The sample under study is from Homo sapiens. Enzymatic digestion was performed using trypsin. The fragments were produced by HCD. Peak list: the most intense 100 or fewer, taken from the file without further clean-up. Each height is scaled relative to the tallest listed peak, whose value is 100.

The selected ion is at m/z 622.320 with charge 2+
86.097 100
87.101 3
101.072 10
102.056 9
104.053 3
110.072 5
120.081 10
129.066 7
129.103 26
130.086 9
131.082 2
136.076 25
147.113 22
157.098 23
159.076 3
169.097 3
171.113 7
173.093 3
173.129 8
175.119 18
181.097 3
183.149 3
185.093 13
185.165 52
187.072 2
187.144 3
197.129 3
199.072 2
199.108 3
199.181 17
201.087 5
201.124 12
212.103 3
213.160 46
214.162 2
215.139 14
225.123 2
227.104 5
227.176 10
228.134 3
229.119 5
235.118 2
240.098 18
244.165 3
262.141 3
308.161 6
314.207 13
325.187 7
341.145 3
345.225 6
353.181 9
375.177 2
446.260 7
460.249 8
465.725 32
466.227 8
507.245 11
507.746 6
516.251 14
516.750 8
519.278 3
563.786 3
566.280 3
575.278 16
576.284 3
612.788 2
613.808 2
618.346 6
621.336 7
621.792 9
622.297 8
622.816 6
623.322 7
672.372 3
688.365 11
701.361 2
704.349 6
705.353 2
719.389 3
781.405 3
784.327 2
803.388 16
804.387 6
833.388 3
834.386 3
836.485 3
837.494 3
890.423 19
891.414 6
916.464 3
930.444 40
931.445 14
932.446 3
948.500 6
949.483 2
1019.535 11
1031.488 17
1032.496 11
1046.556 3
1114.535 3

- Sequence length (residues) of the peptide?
  Residue count: 11.

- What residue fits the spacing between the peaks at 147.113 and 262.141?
  The two peaks differ by 115.028; this matches aspartate (D), residue mass 115.027.

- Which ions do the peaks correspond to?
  [(147.113, "y1 +K"), (262.141, "y2 +D"), (446.260, "y4 +LA"), (704.349, "y6 +EQ(deam)"), (833.388, "y7 +E"), (930.444, "y8 +P"), (465.725, "y8(2+)"), (1031.488, "y9 +T"), (516.251, "y9(2+)"), (213.160, "b2 +VL"), (314.207, "b3 +T"), (129.103, "y1-H2O"), (130.086, "y1-NH3"), (507.245, "y9-H2O(2+)"), (563.786, "y10-H2O(2+)"), (185.165, "a2"), (613.808, "precursor-NH3(2+)"), (159.076, "AD-CO internal"), (171.113, "TP-CO internal"), (181.097, "TP-H2O internal"), (187.072, "AD internal"), (187.144, "LT-CO internal"), (197.129, "LT-H2O internal"), (199.108, "TP internal"), (215.139, "LT internal"), (227.104, "PE internal"), (86.097, "imm. L/I"), (102.056, "imm. E"), (87.101, "imm. L/I+i"), (214.162, "b2+i"), (466.227, "y8(2+)+i"), (507.746, "y9-H2O(2+)+i"), (516.750, "y9(2+)+i"), (705.353, "y6+i"), (834.386, "y7+i"), (931.445, "y8+i"), (932.446, "y8+2i"), (1032.496, "y9+i")]

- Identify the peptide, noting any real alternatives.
  VLTPEEQ(deam)LADK
Est. probability: 90%
Lower-ranked matches: none found

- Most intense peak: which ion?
  What appears at m/z 86.097 is imm. L/I, namely the immonium ion of leucine or isoleucine.

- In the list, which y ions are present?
  y1, y2, y4, y6, y7, y8 and y9.

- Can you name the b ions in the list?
  b2 and b3.

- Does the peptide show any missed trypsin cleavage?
  No, none.